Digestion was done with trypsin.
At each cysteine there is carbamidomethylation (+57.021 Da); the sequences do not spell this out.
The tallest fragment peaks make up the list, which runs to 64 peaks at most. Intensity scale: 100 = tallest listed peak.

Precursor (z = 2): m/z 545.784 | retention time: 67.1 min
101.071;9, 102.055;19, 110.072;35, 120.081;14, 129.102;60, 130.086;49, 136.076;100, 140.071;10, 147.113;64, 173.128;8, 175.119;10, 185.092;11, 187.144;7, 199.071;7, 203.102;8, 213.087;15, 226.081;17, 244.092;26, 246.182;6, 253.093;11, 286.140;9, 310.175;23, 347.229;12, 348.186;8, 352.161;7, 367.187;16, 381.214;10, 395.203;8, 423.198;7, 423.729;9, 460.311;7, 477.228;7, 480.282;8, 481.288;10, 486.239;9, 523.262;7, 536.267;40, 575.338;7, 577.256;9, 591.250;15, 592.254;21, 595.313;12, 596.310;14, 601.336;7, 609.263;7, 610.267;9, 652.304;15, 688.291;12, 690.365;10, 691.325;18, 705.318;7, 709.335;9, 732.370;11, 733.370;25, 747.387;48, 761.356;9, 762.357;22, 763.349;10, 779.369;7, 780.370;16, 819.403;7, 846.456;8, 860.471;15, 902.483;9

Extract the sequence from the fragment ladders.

The precursor appears at m/z 545.784 with charge 2+; its neutral mass is 1089.553 Da.

y ladder, read from the C-terminal end, beginning with water plus a proton (19.018):
y1 147.113: +128.095 = K
y2 246.182: +99.069 = V
y3 347.229: +101.047 = T
y4 460.311: +113.082 = L/I
y5 575.338: +115.027 = D
y6 690.365: +115.027 = D
y7 747.387: +57.022 = G
y8 860.471: +113.084 = L/I
Whole peptide (MH+) minus the last y ion: 230.09 = a gap, perhaps E + T, or M + V

Sequence with mass gaps: [230.09 Da]LGDDLTVK. L stands for leucine or isoleucine, which have the same mass.

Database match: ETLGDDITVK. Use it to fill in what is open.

- ET: calculated 230.090, observed 230.09
Whole peptide: calculated 1089.555 Da, measured 1089.553.

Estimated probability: 99%
Marked peaks: [(147.113, "y1"), (246.182, "y2"), (347.229, "y3"), (460.311, "y4"), (575.338, "y5"), (690.365, "y6"), (747.387, "y7"), (860.471, "y8"), (129.102, "y1-H2O"), (130.086, "y1-NH3"), (213.087, "b2-H2O"), (102.055, "a1"), (203.102, "a2"), (286.140, "internal-LGD")]
Another precursor seems to contribute: HGSLQEYLQNDGGSK (3+), giving y4 348.186, b4 395.203, b5 523.262, y6 577.256, b6 652.304, y7 705.318